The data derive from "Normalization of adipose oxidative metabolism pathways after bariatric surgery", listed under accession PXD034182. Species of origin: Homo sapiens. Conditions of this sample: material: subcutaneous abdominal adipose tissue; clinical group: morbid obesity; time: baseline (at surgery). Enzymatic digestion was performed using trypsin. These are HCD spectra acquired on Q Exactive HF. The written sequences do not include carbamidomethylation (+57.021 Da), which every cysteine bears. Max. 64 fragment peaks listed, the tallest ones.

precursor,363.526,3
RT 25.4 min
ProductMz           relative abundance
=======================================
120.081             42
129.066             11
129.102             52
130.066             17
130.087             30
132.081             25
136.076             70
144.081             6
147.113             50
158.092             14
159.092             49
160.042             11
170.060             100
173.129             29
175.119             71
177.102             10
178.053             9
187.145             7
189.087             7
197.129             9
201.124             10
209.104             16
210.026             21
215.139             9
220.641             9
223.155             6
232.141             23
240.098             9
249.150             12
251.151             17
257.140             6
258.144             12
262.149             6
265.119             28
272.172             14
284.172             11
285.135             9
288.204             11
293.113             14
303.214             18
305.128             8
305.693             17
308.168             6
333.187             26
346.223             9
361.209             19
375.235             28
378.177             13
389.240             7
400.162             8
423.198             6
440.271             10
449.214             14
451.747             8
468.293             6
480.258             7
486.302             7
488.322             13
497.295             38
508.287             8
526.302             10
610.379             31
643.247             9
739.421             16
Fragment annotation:
imm Y	136.076
y1-NH3	158.092
imm W	159.092
y1	175.119
y3^2	220.641
y4^2	249.150
y2	303.214
y5^2	305.693
y6-H2O^2	361.209
y3	440.271
b7-NH3^2	449.214
y7^2	451.747
y4	497.295
y5	610.379
y6	739.421
Top candidate: WYELGHKR
Probability: 99%
Chemical formula: C51H73N15O12
Monoisotopic mass: 1087.5563 Da
Intensity explained: 33%
Backbone bonds with an ion: 7 of 7
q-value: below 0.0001
Source protein: Aspartyl/asparaginyl beta-hydroxylase (ASPH, Q12797)
Species: Homo sapiens
Observed mass: 1087.556 Da
Order not fixed by the main ion series: none